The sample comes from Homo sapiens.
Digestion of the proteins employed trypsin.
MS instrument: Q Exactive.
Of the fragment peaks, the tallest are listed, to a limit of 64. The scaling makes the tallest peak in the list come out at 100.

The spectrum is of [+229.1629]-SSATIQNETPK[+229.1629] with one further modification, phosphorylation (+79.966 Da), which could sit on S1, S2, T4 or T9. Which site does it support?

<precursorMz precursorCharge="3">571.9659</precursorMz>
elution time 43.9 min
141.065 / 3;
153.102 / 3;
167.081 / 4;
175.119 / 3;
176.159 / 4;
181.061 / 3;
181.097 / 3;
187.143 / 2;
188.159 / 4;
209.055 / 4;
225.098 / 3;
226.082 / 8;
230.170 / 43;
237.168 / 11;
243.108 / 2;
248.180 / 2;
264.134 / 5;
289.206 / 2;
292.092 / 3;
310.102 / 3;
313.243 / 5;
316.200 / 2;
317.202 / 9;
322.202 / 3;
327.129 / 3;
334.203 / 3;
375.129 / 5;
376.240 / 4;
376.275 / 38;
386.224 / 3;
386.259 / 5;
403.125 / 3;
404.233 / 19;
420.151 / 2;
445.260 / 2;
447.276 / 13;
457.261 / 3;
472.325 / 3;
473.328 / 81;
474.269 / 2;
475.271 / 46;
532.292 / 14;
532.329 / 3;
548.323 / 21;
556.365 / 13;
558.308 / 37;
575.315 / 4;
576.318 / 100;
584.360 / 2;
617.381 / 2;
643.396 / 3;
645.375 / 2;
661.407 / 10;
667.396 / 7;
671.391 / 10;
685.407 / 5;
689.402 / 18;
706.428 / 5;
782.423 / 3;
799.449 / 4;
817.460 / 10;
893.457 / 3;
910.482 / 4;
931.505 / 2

It is T9, and not T4, that fits b4 at 576.318, b5 at 689.402 and b7 at 931.505. For b2 at 404.233, b3 at 475.271 and b4 at 576.318, T9 gives a match and placement on S2 gives none. The observation of b2 at 404.233, b3 at 475.271 and b4 at 576.318 is consistent with T9 and inconsistent with S1. Result: site T9, [+229.1629]-SSATIQNET[+79.9663]PK[+229.1629].

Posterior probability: 0.99
Marked peaks:
ion	m/z
y1	376.28
y2	473.33
y2++	237.17
b1	317.20
b2	404.23
b3	475.27
b4	576.32
b5	689.40
b6	817.46
b7	931.51
y3-H3PO4	556.37
y4-H3PO4	685.41
b2-H2O	386.22
b3-H2O	457.26
b4-H2O	558.31
b5-H2O	671.39
b6-H2O	799.45
a1	289.21
a2	376.24
a3	447.28
a4	548.32
a5	661.41
internal QN	243.11
cleaved tag	230.17